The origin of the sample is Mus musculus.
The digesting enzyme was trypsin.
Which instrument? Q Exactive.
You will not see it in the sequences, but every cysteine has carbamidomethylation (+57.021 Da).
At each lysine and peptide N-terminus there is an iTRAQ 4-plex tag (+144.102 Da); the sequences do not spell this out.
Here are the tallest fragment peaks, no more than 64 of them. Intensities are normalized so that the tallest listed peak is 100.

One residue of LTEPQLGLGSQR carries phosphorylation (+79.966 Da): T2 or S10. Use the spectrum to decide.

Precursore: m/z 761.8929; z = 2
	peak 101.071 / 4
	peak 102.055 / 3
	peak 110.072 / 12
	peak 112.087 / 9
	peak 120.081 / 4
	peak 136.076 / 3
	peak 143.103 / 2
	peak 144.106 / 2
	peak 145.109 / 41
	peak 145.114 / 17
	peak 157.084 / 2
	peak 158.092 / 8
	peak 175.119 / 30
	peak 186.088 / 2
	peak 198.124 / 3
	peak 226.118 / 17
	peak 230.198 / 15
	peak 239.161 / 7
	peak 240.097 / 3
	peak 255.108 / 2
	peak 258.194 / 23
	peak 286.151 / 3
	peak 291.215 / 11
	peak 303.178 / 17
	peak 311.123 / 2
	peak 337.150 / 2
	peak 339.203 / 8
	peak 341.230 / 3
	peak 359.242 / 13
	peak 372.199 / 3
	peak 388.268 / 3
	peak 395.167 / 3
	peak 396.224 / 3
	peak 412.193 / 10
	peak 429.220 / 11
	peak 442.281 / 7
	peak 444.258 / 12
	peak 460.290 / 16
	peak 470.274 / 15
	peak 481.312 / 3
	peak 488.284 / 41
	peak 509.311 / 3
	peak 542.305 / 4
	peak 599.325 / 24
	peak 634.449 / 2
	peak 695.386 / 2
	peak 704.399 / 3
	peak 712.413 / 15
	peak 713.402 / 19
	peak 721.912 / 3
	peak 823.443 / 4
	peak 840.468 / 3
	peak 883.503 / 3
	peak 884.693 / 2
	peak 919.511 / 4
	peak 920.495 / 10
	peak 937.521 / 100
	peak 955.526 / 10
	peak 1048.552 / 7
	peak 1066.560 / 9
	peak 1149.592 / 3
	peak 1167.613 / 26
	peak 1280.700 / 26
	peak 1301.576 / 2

The modification is placed on S10, which gives LTEPQLGLGS[Phospho]QR. Placement on S10 fits b2 at 359.242, b3 at 488.284 and b7 at 883.503; placement on T2 does not.

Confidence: 99%
Fragment assignments:
immonium Q 101.07
immonium E 102.06
immonium R-NH3 112.09
cleaved tag 145.11
y1-NH3 158.09
y1 175.12
PQ-CO internal 198.12
PQ internal 226.12
a1 230.20
b1 258.19
y2-NH3 286.15
y2 303.18
PQL internal 339.20
b2-H2O 341.23
b2 359.24
y3-H3PO4 372.20
PQLG internal 396.22
y4-H3PO4 429.22
a3 460.29
b3-H2O 470.27
b3 488.28
PQLGL internal 509.31
y5-H3PO4 542.31
y6-H3PO4 599.33
b5-H2O 695.39
y7-H3PO4 712.41
b5 713.40
y8-H3PO4 840.47
b7 883.50
y9-H3PO4 937.52
y10-H3PO4 1066.56
y11-H3PO4 1167.61